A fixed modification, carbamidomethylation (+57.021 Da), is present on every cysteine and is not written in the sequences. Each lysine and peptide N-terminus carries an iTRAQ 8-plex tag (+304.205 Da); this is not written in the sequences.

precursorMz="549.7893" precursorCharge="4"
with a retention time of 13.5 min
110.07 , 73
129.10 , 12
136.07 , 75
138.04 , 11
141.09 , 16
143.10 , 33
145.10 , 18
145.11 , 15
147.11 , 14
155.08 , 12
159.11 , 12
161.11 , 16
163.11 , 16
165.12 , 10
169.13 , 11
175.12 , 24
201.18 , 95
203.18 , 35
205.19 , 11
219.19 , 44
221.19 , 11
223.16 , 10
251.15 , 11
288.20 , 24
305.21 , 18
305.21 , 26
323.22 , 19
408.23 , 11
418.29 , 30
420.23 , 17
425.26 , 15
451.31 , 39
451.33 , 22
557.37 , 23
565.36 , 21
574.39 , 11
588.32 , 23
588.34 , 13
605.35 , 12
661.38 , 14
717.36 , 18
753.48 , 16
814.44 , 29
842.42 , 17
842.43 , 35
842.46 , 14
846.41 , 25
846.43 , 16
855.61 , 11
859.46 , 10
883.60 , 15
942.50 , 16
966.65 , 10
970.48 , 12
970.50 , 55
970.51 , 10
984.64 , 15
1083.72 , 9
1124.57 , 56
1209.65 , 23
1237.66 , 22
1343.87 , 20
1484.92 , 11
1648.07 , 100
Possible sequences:
#1 DREHQPGLLEEYHLR	near certain, 99%
Mods: only the fixed ones
Precursor error: -5.0 ppm
Share of listed intensity explained: 37%
Bond coverage: 11 of 14
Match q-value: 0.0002
Residues whose order the peaks leave open: R2-H4, P6-G7
What each peak is:
110.07	imm(H)
136.07	imm(Y)
175.12	y1
288.20	y2
305.21	intact tag
408.23	y3-NH3
420.23	b1
425.26	y3
588.32	y4
717.36	y5
814.44	a4
842.43	b4
846.41	y6
942.50	a5
970.50	b5
1124.57	b7
1237.66	b8

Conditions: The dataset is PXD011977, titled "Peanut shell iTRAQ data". Sample source (organism): Arachis hypogaea. Digestion was done with trypsin. Instrument for these spectra: TripleTOF 5600.